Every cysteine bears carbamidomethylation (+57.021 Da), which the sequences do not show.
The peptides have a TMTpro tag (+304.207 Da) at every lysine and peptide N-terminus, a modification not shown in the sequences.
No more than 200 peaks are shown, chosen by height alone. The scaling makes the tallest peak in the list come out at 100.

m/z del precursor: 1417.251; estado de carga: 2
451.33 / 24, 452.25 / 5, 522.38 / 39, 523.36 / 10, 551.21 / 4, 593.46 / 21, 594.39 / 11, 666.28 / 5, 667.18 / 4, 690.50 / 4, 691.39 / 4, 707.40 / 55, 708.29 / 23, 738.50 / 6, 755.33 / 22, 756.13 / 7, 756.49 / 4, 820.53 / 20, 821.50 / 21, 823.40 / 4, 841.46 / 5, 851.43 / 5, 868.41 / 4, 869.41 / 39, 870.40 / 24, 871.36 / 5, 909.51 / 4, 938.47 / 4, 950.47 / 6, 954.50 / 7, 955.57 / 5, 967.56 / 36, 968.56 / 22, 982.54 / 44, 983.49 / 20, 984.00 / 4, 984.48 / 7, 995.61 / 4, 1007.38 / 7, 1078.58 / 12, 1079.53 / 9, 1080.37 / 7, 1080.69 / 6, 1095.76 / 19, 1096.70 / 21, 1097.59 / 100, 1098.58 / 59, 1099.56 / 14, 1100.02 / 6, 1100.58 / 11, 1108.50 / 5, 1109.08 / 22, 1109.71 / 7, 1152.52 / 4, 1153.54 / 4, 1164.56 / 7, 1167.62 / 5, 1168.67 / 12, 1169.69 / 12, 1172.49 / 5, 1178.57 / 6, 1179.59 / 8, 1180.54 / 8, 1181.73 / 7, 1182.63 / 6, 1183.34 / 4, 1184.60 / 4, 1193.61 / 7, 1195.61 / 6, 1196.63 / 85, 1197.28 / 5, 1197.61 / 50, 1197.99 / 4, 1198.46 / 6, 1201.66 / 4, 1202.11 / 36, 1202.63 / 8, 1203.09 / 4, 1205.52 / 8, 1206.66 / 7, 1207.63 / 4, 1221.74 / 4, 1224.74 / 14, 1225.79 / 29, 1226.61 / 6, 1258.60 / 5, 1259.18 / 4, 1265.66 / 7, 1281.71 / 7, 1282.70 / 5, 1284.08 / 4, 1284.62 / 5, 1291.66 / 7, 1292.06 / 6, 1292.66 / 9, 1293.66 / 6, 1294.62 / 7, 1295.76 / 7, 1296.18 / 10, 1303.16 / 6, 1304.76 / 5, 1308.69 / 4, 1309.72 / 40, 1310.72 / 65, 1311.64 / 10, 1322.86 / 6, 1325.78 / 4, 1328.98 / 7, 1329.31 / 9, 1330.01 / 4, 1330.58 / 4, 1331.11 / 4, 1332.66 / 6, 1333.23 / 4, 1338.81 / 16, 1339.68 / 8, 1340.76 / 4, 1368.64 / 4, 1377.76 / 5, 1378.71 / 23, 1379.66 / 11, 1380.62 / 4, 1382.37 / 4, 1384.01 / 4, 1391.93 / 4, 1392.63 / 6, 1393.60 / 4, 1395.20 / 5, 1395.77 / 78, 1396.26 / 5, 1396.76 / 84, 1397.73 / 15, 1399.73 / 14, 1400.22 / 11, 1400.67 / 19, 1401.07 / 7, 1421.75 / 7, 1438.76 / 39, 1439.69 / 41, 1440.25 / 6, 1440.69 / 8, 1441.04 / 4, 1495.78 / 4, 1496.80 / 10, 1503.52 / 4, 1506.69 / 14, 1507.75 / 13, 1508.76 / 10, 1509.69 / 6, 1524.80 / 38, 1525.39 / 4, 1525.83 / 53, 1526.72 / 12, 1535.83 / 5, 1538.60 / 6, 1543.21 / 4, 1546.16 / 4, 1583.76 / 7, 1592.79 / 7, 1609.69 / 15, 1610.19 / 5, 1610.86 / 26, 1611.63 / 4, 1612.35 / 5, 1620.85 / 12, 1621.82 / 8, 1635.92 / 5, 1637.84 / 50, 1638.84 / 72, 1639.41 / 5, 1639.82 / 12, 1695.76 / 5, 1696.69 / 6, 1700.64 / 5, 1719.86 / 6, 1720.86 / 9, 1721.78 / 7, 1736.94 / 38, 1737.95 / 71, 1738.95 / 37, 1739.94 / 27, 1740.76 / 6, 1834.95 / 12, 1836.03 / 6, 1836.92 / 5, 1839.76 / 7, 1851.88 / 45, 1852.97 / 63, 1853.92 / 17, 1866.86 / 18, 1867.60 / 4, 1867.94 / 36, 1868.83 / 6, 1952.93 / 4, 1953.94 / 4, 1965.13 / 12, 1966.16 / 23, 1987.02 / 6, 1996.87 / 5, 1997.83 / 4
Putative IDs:
#1 DNSM(+15.99)TLLQATLDIVETETSK [98%]
Molecular formula: C108[13C]14H207N25[15N]4O44S | Calculated monoisotopic mass: 2832.4924 Da | Intensity explained: 29% | Backbone bonds with an ion: 9 of 19 | Source protein: 24-hydroxycholesterol 7-alpha-hydroxylase (CYP39A1, Q9NYL5) | Residues: 241-260 | Species: Homo sapiens | Residues whose order the peaks leave open: D1-T5, D12-I13, V14-S19
Fragment matches:
ion	m/z
y1	451.33
y1 M+1	452.25
a3	593.46
a5	841.46
b5 or y5	869.41
a6	954.50
b6	982.54
b6 M+1	983.49
b7-NH3	1078.58
b7-NH3 M+1	1079.53
y7	1097.59
y7 M+1	1098.58
a8	1195.61
b9	1294.62
b9 M+1	1295.76
y9-NH3	1308.69
y9	1325.78
b10-H2O	1377.76
b10-NH3	1378.71
b10-NH3 M+1	1379.66
b10	1395.77
y10-NH3	1421.75
y10	1438.76
y10 M+1	1439.69
y12	1610.86
b13-NH3	1719.86
b13	1736.94
y13	1738.95
y13 M+1	1739.94
y14	1851.88
y14 M+1	1852.97
y15	1965.13

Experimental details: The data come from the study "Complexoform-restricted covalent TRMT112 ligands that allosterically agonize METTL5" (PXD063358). The sample was obtained from Homo sapiens. For digestion, trypsin was used. The data were collected using CID fragmentation. Fragments were measured at unit resolution, so match them within 0.5 m/z.